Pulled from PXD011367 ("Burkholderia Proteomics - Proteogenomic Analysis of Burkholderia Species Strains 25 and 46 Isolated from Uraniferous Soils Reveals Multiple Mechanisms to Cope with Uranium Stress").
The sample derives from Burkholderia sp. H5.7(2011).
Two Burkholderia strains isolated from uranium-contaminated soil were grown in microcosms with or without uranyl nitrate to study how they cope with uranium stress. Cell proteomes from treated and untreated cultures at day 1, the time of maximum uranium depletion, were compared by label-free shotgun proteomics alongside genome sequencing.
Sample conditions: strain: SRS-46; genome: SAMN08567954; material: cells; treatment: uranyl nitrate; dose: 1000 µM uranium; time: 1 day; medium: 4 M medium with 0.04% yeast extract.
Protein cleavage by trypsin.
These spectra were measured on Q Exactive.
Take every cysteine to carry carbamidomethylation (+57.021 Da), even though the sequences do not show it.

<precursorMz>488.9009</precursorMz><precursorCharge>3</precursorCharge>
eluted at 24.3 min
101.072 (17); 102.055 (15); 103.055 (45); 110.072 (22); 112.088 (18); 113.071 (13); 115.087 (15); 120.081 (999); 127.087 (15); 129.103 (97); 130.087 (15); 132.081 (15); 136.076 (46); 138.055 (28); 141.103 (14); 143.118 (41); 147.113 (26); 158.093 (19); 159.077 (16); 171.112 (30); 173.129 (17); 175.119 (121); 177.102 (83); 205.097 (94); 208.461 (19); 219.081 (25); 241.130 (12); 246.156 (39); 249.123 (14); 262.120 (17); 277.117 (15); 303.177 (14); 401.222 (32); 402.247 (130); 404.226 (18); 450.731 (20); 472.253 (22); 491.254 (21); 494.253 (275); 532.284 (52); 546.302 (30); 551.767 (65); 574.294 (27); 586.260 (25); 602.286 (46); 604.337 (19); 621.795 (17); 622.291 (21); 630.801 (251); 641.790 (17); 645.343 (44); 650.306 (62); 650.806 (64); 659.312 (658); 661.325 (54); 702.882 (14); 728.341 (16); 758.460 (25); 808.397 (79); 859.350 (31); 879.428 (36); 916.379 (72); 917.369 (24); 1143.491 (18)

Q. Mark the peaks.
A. 175.119 y1; 402.247 y3; 574.294 y5; 401.222 y7 2+; 494.253 y9 2+; 551.767 y10 2+; 602.286 y11 2+; 630.801 y12 2+; 659.312 y13 2+; 205.097 b2; 262.120 b3; 158.093 y1-NH3; 621.795 y12-H2O 2+; 622.291 y12-NH3 2+; 650.306 y13-H2O 2+; 177.102 a2; 159.077 GT internal; 102.055 imm(E); 112.088 imm(R-NH3); 120.081 imm(F); 650.806 y13-H2O 2+ isotope

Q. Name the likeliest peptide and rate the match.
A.
  FGGTDGERAGDLNR - 0.99
Likely also present: VAFEQTAGR, 2+, precursor 489.75. Ions: 171.112 b2; 303.177 y3; 404.226 y4; 532.284 y5; 661.325 y6; 808.397 y7; 879.428 y8